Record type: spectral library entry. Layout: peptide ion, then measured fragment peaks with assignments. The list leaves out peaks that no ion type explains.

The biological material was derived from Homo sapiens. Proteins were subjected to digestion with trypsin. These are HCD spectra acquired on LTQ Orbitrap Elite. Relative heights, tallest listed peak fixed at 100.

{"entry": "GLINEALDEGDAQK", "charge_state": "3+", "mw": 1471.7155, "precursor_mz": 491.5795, "mz_array": [129.102,130.087,143.118,147.112,171.113,173.055,200.103,201.123,216.098,217.081,226.083,228.135,229.119,244.092,245.076,257.161,258.143,275.170,284.088,284.195,297.119,300.156,302.098,315.131,346.209,357.176,372.149,398.237,417.121,428.213,461.234,510.248,518.257,527.280,570.320,581.292,598.315,629.286,630.280,647.295,744.311,762.324,857.399,875.411,946.451], "intensity_array": [33,12,98,38,23,6,9,12,14,15,10,30,16,54,21,11,32,18,10,8,7,7,11,43,43,18,13,8,9,11,21,8,100,29,9,10,15,25,10,55,9,87,7,23,14], "ann": ["y1-H2O+","y1-NH3+","a2+","y1+","b2+","int(GD)","int(AQ)","int(LD-CO)","int(NE-CO)","int(DE-CO)","int(NE-H2O)","int(IN)","int(LD)","int(NE)","int(DE)","y2-H2O+","y2-NH3+","y2+","int(DEG-H2O)","b3+","int(NEA-H2O)","int(ALD)","int(DEG)","int(NEA)","y3+","int(INE)","int(GDAQ)","b4+","int(DEGD)","int(INEA)","y4+","b5-NH3+","y5+","b5+","a6+","b6-NH3+","b6+","y6-H2O+","y6-NH3+","y6+","y7-H2O+","y7+","y8-H2O+","y8+","y9+"]}
Confidence in the match: confident, 99%

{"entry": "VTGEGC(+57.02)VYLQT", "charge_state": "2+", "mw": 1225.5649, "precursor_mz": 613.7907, "mz_array": [120.065,136.075,141.065,159.076,173.128,183.112,187.070,201.123,218.059,230.113,231.096,235.143,240.134,242.150,244.092,248.123,249.160,258.144,263.138,277.155,288.118,317.127,329.088,343.198,344.183,345.138,347.100,359.190,376.222,387.187,404.123,405.211,423.169,444.207,480.190,506.257,576.244,586.225,604.237,605.333,675.315,685.298,703.307,822.375,848.361,866.367,961.449], "intensity_array": [37,100,4,8,38,7,10,25,7,69,41,6,9,17,9,24,17,6,8,10,8,18,5,13,6,5,5,4,4,7,4,5,5,4,10,6,9,17,30,5,13,12,40,8,11,17,5], "ann": ["y1+","immonium Y","int(TG-H2O)","int(TG)","a2+","b2-H2O+","int(GE)","b2+","int(GC(+57.02))","y2-H2O+","y2-NH3+","int(VY-CO)","b3-H2O+","int(LQ)","int(GEG)","y2+","int(YL-CO)","b3+","int(VY)","int(YL)","int(TGE)","int(GC(+57.02)V)","int(EGC(+57.02)-H2O)","y3-H2O+","y3-NH3+","int(TGEG)","int(EGC(+57.02))","a4+","int(VYL)","b4+","int(GEGC(+57.02))","int(YLQ)","int(C(+57.02)VY)","b5+","int(GC(+57.02)VY)","y4-H2O+","a6+","b6-H2O+","b6+","y5-H2O+","a7+","b7-H2O+","b7+","y7-H2O+","b8-H2O+","b8+","b9-H2O+"]}
Confidence in the match: confident, 99%

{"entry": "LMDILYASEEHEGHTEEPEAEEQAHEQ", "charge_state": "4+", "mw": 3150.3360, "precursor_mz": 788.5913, "mz_array": [136.075,195.087,199.107,201.124,217.137,227.102,229.118,245.132,247.074,249.159,258.107,267.108,276.118,277.153,298.138,342.201,348.190,360.159,413.176,445.246,466.202,473.242,484.211,575.240,584.249,594.252,595.244,723.295,741.312,870.361,941.395,983.912,993.914,1052.434,1070.441,1157.965,1166.472,1167.484,1192.980,1201.980,1275.009,1296.556,1340.069,1526.635,1720.724], "intensity_array": [26,8,6,54,100,14,43,29,18,21,7,8,7,12,7,34,6,87,33,17,6,14,19,6,31,5,10,8,19,18,25,6,6,7,10,10,36,67,11,22,7,7,9,7,5], "ann": ["immonium Y","int(GH)","int(EP-CO)","int(DI-CO)","a2+","int(EP)","int(DI)","b2+","int(MD)","int(LY-CO)","y2-H2O+","int(EH)","y2+","int(LY)","int(PEA)","int(DIL)","int(LYA)","b3+","y3+","a4+","y4-H2O+","b4+","y4+","y10-H2O++","y10++","y5-H2O+","y5-NH3+","y6-H2O+","y6+","y7+","y8+","b17-H2O++","y17++","y9-H2O+","y9+","y20-NH3++","y20++","y10+","y21-H2O++","y21++","y22-NH3++","y11+","y23++","y13+","y15+"]}
Confidence in the match: confident, 99%

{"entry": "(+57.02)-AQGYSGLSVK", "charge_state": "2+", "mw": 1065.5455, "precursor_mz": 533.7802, "mz_array": [129.066,129.102,130.086,136.075,147.112,229.130,240.098,246.182,257.125,314.149,333.213,345.178,446.300,460.746,503.319,590.352,753.415,792.421,810.434,920.487,921.467,938.502], "intensity_array": [10,18,13,35,23,5,10,9,22,10,28,4,6,9,22,37,15,5,100,4,26,14], "ann": ["b1+","y1-H2O+","y1-NH3+","immonium Y","y1+","a2+","b2-NH3+","y2+","b2+","b3+","y3+","int(SGLS)","y4+","y9-H2O++","y5+","y6+","y7+","y8-H2O+","y8+","y9-H2O+","y9-NH3+","y9+"]}
Confidence in the match: probable, 85%